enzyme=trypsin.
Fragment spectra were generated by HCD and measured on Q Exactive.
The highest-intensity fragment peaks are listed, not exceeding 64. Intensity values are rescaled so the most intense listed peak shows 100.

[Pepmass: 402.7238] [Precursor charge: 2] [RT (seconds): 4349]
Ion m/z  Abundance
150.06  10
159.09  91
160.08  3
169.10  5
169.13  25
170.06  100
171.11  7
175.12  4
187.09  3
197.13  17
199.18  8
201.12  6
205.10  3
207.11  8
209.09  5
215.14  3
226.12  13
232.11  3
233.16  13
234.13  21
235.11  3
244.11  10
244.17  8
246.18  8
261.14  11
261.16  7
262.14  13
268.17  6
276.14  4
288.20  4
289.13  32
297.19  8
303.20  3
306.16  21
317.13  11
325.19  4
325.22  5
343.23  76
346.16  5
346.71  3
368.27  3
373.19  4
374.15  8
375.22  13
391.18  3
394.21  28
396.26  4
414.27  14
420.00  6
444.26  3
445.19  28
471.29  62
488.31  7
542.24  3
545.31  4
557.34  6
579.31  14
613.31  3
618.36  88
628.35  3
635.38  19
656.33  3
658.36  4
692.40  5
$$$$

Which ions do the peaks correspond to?
y2 (246.18); y3 (343.23); y4 (414.27); y5 (471.29); y6 (618.36); b3 (391.18); y3-18 (325.22); y4-18 (396.26); a2 (306.16); p-17^2 (394.21); int(AP) (169.10); int(PV-28) (169.13); int(PV) (197.13); int(FG) (205.10); int(GAP) (226.12); int(APV) (268.17); int(FGA) (276.14); int(GAPV) (325.19); int(FGAP) (373.19); W immonium (159.09)

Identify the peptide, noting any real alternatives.
WFGAPVK
Reliability: confident, 99%
Also possible: none found